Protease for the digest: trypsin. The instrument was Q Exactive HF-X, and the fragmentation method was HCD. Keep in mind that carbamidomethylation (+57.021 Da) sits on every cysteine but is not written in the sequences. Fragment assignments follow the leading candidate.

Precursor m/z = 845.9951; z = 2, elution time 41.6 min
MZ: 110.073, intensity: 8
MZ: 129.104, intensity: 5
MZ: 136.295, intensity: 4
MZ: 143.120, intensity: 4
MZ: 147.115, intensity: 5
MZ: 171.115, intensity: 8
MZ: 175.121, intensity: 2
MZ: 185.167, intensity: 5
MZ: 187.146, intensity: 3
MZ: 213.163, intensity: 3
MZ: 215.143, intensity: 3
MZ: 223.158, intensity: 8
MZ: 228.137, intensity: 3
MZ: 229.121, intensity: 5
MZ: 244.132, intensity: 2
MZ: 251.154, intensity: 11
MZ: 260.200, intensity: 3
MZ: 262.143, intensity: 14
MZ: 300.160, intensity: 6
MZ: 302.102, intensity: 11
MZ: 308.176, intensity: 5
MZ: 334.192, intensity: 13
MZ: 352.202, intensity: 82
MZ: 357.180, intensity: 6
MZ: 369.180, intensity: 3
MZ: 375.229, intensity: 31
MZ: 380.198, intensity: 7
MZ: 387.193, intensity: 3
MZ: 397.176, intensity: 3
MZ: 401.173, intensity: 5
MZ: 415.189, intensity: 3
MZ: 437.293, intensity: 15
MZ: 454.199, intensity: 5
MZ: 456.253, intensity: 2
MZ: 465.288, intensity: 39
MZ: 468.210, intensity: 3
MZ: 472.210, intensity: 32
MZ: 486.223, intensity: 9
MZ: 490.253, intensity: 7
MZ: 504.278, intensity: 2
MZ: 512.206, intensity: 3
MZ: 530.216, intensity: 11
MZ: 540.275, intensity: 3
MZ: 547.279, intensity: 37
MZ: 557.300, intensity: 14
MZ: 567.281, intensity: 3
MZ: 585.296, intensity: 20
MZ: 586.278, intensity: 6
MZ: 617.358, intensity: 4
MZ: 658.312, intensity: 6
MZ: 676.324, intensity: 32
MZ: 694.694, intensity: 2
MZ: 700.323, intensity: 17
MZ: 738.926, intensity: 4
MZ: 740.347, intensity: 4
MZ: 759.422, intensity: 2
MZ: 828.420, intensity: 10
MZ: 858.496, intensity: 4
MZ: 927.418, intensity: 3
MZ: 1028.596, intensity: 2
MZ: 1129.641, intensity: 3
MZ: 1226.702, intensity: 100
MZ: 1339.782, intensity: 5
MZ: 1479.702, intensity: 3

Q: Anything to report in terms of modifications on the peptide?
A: No, none.

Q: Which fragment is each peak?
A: 175.12 y1, 759.42 y7, 858.50 y8, 1028.60 y10, 1129.64 y11, 1226.70 y12, 1339.78 y13, 738.93 y14 2+, 215.14 b2, 352.20 b3, 465.29 b4, 334.19 b3-H2O, 187.15 a2, 437.29 a4, 110.07 immonium H

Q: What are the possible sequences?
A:
1. ITHIPTGIVVASQAQR 99%

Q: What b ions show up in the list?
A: b2, b3 and b4.

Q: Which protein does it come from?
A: Peptide chain release factor 2 (prfB, A0AAW8RFD1, Carnobacterium divergens), residues 262 to 277.

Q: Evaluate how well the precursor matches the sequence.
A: m/z calculated: 845.9836. Resulting error: +13.6 ppm.